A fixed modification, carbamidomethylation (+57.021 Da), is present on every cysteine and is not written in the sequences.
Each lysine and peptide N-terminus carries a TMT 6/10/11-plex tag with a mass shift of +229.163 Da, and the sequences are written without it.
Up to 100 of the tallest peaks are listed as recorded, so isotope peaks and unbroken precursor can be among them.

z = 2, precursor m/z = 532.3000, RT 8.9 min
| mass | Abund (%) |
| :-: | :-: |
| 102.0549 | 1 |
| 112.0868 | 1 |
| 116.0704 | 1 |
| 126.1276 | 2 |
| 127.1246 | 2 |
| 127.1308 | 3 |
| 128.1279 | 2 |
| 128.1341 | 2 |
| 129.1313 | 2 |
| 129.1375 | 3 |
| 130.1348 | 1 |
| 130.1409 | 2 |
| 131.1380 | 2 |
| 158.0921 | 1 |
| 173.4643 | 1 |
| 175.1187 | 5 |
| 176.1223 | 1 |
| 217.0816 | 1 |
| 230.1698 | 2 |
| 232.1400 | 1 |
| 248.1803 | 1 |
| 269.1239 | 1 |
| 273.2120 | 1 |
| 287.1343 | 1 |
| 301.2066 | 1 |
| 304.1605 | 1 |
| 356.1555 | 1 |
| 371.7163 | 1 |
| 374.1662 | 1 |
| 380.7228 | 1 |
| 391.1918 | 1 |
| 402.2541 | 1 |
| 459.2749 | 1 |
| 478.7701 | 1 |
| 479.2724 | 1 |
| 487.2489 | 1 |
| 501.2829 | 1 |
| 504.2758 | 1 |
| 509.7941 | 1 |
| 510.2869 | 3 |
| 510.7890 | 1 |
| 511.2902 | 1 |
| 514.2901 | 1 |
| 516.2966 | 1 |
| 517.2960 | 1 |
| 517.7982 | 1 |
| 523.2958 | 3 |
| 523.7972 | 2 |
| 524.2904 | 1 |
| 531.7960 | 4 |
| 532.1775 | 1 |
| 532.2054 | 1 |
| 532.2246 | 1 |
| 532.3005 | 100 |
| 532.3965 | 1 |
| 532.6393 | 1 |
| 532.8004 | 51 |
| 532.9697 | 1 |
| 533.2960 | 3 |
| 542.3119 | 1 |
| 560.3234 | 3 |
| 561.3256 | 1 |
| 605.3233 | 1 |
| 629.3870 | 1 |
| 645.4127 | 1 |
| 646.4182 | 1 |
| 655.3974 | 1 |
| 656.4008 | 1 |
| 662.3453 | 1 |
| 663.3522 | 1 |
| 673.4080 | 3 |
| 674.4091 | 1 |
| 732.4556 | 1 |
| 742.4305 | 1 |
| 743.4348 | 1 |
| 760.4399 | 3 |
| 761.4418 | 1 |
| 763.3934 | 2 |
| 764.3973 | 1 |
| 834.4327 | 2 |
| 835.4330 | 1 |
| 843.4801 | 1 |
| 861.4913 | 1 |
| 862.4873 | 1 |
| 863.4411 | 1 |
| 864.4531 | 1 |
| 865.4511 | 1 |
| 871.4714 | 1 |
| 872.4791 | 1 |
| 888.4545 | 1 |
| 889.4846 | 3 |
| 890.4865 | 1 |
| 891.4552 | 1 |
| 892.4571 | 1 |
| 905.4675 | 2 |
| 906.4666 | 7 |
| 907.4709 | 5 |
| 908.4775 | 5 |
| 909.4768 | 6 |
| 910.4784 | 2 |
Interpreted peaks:
- p++, 532.3005
- p++ isotope, 532.8004
- y1, 175.1187
- b4, 560.3234
- b5, 673.4080
- b7, 889.4846
- p-H2O++, 523.2958
- tag reporter, 129.1375
- b6, 760.4399
- tag reporter, 127.1308
- cleaved tag, 230.1698
- y7, 763.3934
- tag reporter, 130.1409
- tag reporter, 126.1276
- tag reporter, 131.1380
- tag reporter, 127.1246
- tag reporter, 128.1279
- tag reporter, 129.1313
- tag reporter, 128.1341
- p-H2O++ isotope, 523.7972
- b1, 301.2066
- b7 isotope, 890.4865
- y1-NH3, 158.0921
- y3-NH3, 374.1662
- a7, 861.4913
- b6 isotope, 761.4418
- y6, 662.3453
- b5 isotope, 674.4091
- y7 isotope, 764.3973
- b6-H2O, 742.4305
- a1, 273.2120
- b7-H2O, 871.4714
- a5, 645.4127
- y2-NH3, 287.1343
- SE internal, 217.0816
- b2, 402.2541
- b4 isotope, 561.3256
- imm(R-NH3), 112.0868
- b4-H2O, 542.3119
- b3, 459.2749
- b5-H2O, 655.3974
- b6-H2O isotope, 743.4348
- y2, 304.1605
- y1 isotope, 176.1223
- imm(E), 102.0549
- y5, 605.3233
- a7 isotope, 862.4873
- b7-H2O isotope, 872.4791
- y4, 504.2758
- a5 isotope, 646.4182
- y6 isotope, 663.3522
- y3, 391.1918
- y4-NH3, 487.2489
- b5-H2O isotope, 656.4008
- tag reporter, 130.1348
Ranking: {"ATGTLSER": "99%"}
Matched intensity: 80%
Bonds covered: 7 of 7
Protein match: Vacuolar protein sorting-associated protein 1 (CTHT_0061810, G0SFF0)
Taxon: Chaetomium thermophilum
Observed mass: 1062.585 Da
Order not shown by the fragments: none

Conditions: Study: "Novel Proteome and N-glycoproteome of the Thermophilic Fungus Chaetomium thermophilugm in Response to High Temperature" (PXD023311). The material is from Thermochaetoides thermophila. Sample conditions: strain: CGMCC 3.17990; material: mycelium; medium: CCM medium; time: 3 days growth; temperature: 30, 50 and 55 °C mixed in one TMT set; fraction: 13. Enzyme: trypsin. Instrument: Q Exactive Plus, HCD.